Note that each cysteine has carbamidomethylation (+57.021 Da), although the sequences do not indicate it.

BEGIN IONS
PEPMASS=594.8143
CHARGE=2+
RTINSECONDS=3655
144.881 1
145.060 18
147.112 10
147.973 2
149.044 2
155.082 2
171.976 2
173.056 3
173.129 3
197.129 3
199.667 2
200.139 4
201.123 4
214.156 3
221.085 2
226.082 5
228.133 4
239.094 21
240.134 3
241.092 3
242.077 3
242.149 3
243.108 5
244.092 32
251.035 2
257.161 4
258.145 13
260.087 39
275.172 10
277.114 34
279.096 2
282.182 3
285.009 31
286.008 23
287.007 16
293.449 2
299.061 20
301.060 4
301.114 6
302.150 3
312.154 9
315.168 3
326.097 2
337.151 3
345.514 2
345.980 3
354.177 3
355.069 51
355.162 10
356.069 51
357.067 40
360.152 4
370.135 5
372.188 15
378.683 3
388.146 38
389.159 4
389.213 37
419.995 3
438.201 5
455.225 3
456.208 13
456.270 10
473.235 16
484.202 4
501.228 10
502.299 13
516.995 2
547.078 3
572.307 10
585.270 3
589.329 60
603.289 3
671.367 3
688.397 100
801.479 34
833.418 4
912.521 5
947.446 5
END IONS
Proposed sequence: SGDQIVSINQK
How sure: strong
Next best: NEKEIAQTQK, very weak
The fragments do not clearly separate these candidates.
Modifications: none
Elemental formula: C49H85N15O19
Monoisotopic mass: 1187.6146 Da
Error: -0.5 ppm
Backbone bonds with an ion: 9 of 10
Observed mass: 1187.614 Da
Residues whose order the peaks leave open: S1-G2
Identified fragments, taking the likeliest candidate: b2 145.060 | y1 147.112 | int GD 173.056 | int SI-CO 173.129 | int IN-CO 200.139 | int SI 201.123 | int QI-CO 214.156 | int IN 228.133 | b3-H2O 242.077 | int QI 242.149 | int NQ 243.108 | int DQ 244.092 | y2-H2O 257.161 | y2-NH3 258.145 | b3 260.087 | y2 275.172 | int GDQ 301.114 | int SIN 315.168 | a4 360.152 | b4-H2O 370.135 | y3-NH3 372.188 | b4 388.146 | y3 389.213 | y8-H2O 2+ 456.270 | a5 473.235 | b5-NH3 484.202 | b5 501.228 | y4 502.299 | y5-NH3 572.307 | y5 589.329 | y6-NH3 671.367 | y6 688.397 | y7 801.479 | y8-NH3 912.521

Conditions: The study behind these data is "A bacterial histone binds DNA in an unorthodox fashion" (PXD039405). The sample: organism: Bdellovibrio bacteriovorus; material: cells; extract: whole cell extract; method: Q Exactive, HCD, 120 min gradient. The peptides come from proteins digested with trypsin. These are HCD spectra.